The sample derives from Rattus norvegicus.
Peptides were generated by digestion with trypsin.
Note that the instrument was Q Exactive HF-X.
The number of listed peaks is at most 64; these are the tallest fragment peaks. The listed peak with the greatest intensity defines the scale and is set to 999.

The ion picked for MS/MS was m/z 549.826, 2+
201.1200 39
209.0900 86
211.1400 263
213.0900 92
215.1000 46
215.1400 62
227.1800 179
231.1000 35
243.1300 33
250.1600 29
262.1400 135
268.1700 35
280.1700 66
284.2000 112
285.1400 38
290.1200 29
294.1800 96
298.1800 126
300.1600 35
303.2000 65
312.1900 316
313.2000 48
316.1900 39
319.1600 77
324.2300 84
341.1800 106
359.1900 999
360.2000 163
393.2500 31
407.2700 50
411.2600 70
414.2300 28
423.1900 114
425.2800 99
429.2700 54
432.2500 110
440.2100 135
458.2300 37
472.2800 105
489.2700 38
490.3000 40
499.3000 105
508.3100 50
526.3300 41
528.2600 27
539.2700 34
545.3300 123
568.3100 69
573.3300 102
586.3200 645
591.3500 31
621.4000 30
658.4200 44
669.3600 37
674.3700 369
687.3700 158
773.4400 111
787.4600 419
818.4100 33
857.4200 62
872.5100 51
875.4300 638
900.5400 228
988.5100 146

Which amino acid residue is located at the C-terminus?
Lysine (K).

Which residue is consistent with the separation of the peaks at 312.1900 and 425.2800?
The gap is 113.0900, which matches leucine or isoleucine (L/I), residue mass 113.0841.

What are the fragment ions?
{"y(2)": 262.1400, "y(3)": 359.1900, "y(4)": 472.2800, "y(5)": 573.3300, "y(6)": 674.3700, "y(7)": 787.4600, "y(8)": 900.5400, "y(9)^2": 499.3000, "b(3)": 312.1900, "b(4)": 425.2800, "b(5)": 526.3300, "y(3)-H2O": 341.1800, "y(9)-H2O^2": 490.3000, "b(3)-H2O": 294.1800, "b(4)-H2O": 407.2700, "b(5)-H2O": 508.3100, "a(3)": 284.2000, "int(LT)": 215.1400, "int(PLL)": 324.2300, "int(LLTT)": 429.2700}

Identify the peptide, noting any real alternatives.
  TPLLTTLPDK: 0.99

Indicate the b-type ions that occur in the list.
b3, b4 and b5.

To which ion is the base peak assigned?
mz=359.1900; ion=y(3); description=the last 3 residues (PDK), charge 1+

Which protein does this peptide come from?
3-hydroxyacyl-CoA dehydrogenase type-2 (Hsd17b10, O70351), residues 203 to 212.

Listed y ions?
y2, y3, y4, y5, y6, y7, y8 and y9.